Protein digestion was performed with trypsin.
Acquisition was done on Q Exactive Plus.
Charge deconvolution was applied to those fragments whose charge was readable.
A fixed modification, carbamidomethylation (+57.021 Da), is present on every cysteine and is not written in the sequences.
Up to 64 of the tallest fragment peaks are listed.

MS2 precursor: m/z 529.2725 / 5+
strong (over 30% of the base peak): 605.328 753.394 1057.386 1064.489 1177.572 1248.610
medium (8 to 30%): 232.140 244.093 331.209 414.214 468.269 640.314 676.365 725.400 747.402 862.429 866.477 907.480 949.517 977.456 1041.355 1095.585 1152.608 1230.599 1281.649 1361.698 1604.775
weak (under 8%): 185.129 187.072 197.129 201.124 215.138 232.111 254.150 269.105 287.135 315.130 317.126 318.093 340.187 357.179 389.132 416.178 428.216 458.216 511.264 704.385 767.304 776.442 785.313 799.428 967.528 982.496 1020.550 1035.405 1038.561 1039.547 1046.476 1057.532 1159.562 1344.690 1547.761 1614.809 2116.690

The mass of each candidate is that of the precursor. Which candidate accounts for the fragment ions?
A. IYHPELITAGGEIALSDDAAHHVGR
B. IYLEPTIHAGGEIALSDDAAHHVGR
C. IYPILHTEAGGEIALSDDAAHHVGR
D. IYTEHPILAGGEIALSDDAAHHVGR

A
Matched b and y fragment ions: 24 for A, 19 for B, 19 for C and 19 for D.

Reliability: 99%
Fragment matches: 185.129 (int. IA), 187.072 (int. GE), 197.129 (int. IT-H2O), 201.124 (int. LS), 215.138 (int. IT), 232.140 (y2), 244.093 (int. GGE), 287.135 (int. TAGG), 315.130 (int. AGGE), 318.093 (int. SDD), 331.209 (y3), 340.187 (int. PEL), 357.179 (int. GGEI), 389.132 (int. SDDA), 414.214 (b3), 468.269 (y4), 511.264 (b4), 605.328 (y5), 640.314 (b5), 676.365 (y6), 725.400 (a6), 747.402 (y7), 753.394 (b6), 862.429 (y8), 866.477 (b7), 949.517 (b8-H2O), 967.528 (b8), 977.456 (y9), 1020.550 (b9-H2O), 1038.561 (b9), 1046.476 (y10-H2O), 1057.532 (y21-H2O++), 1064.489 (y10), 1095.585 (b10), 1152.608 (b11), 1159.562 (y11-H2O), 1177.572 (y11), 1230.599 (y12-H2O), 1248.610 (y12), 1281.649 (b12), 1361.698 (y13), 1547.761 (y15), 1604.775 (y16)